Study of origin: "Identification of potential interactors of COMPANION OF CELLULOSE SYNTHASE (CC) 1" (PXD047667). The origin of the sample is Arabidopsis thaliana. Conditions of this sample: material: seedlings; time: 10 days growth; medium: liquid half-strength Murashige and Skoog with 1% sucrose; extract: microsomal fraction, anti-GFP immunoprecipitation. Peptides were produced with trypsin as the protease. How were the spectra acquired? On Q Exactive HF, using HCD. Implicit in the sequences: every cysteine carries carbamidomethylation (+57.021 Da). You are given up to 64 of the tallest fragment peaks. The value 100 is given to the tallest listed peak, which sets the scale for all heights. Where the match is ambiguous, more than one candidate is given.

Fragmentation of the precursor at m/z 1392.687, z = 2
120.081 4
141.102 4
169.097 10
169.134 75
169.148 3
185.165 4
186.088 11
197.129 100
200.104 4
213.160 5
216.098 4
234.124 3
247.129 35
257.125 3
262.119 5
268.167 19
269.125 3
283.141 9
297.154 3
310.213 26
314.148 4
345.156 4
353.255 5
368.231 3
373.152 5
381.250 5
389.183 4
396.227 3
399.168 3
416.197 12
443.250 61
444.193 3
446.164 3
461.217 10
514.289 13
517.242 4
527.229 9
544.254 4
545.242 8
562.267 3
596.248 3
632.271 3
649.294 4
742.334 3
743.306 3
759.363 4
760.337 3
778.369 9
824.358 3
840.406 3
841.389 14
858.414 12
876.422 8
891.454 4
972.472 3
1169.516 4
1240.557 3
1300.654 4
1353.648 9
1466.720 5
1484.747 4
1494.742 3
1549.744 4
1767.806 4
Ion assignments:
m/z 120.081: Imm-F
m/z 200.104: b3
m/z 247.129: y2
m/z 257.125: int. AAN
m/z 268.167: int. APV
m/z 283.141: int. PGQ
m/z 310.213: int. PVL
m/z 314.148: b4
m/z 381.250: int. APVL
m/z 389.183: int. GYAP
m/z 396.227: int. PGQI
m/z 443.250: y4
m/z 444.193: b5-17
m/z 461.217: b5
m/z 514.289: y5
m/z 544.254: b6-18
m/z 545.242: b6-17
m/z 562.267: b6
m/z 632.271: b7-17
m/z 649.294: b7
m/z 760.337: b8-17
m/z 858.414: b9-18
m/z 876.422: b9
m/z 972.472: b10-17
m/z 1300.654: y13
m/z 1466.720: b14-18
m/z 1484.747: b14
First choice: GAANFTSQVIIMNHPGQIGNGYAPVLD (90%)
Modifications: none; Molecular formula: C123H190N34O38S; Intensity explained: 43%; Measured neutral mass: 2783.359 Da; Residues whose order the peaks leave open: G1-A3, Q8-V9, I10-H14, P15-Y22, P24-V25, L26-D27